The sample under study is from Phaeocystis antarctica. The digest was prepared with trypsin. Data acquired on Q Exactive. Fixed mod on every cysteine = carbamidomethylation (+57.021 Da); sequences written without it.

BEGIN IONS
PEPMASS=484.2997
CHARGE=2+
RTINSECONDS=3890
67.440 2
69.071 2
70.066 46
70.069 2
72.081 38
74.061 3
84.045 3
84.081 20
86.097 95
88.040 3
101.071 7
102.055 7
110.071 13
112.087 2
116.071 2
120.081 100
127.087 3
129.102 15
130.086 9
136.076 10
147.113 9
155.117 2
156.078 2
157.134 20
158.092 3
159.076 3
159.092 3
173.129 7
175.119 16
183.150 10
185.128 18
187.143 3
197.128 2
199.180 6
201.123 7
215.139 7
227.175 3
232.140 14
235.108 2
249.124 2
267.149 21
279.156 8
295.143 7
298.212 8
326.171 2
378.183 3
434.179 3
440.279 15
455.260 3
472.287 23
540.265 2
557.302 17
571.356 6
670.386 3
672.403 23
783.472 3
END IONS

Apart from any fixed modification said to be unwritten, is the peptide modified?
No, there is none to report.

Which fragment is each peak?
* 86.10 = immonium L/I
* 70.07 = immonium P
* 157.13 = a(2)
* 185.13 = b(2)
* 557.30 = y(5)
* 175.12 = y(1)
* 232.14 = y(2)
* 279.16 = y(5)(2+)
* 298.21 = b(3)
* 783.47 = y(7)
* 670.39 = y(6)
* 88.04 = immonium D
* 158.09 = y(1)-NH3
* 112.09 = immonium R-NH3
* 326.17 = int PLD

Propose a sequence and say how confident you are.
#1 AIILPLDGR 99%